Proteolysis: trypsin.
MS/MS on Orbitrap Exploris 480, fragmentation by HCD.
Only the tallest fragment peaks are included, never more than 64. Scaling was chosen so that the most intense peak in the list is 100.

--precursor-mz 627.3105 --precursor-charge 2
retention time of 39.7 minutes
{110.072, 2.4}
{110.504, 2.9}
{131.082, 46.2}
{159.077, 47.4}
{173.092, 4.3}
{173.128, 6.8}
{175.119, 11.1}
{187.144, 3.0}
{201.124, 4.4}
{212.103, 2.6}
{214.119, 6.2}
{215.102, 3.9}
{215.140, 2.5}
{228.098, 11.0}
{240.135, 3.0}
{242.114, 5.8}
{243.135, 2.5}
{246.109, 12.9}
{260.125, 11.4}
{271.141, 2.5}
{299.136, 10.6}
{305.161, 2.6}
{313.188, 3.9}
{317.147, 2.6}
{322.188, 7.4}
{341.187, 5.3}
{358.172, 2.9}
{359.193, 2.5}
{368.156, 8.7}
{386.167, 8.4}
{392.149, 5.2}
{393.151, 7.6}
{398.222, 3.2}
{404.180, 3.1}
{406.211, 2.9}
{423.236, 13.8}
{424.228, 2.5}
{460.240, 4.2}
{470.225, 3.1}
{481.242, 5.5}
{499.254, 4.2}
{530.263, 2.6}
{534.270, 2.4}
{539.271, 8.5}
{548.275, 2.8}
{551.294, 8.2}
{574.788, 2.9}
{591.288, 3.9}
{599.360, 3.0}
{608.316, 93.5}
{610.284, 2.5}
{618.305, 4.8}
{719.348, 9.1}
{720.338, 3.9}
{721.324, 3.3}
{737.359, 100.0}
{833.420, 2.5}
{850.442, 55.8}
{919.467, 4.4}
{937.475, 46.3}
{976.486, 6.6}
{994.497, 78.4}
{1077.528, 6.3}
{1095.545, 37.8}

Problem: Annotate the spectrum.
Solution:
| m/z | ion |
|---|---|
| 175.119 | y1 |
| 322.188 | y2 |
| 423.236 | y3 |
| 551.294 | y4 |
| 608.316 | y5 |
| 737.359 | y6 |
| 850.442 | y7 |
| 937.475 | y8 |
| 994.497 | y9 |
| 1095.545 | y10 |
| 548.275 | y10++ |
| 159.077 | b2 |
| 260.125 | b3 |
| 317.147 | b4 |
| 404.180 | b5 |
| 305.161 | y2-NH3 |
| 406.211 | y3-NH3 |
| 534.270 | y4-NH3 |
| 591.288 | y5-NH3 |
| 719.348 | y6-H2O |
| 720.338 | y6-NH3 |
| 833.420 | y7-NH3 |
| 919.467 | y8-H2O |
| 460.240 | y8-H2O++ |
| 976.486 | y9-H2O |
| 1077.528 | y10-H2O |
| 539.271 | y10-H2O++ |
| 574.788 | y11-H2O++ |
| 242.114 | b3-H2O |
| 299.136 | b4-H2O |
| 386.167 | b5-H2O |
| 499.254 | b6-H2O |
| 131.082 | a2 |
| 618.305 | p-H2O++ |
| 173.092 | internal AT |
| 173.128 | internal SL-CO |
| 201.124 | internal SL |
| 215.140 | internal LE-CO |
| 228.098 | internal TGS-H2O |
| 243.135 | internal LE |
| 246.109 | internal TGS |
| 359.193 | internal TGSL |

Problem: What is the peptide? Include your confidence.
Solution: SATGSLEGQTFR, probability 0.99

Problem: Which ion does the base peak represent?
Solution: The ion y6 accounts for m/z 737.359: the last 6 residues (EGQTFR), charge 1+.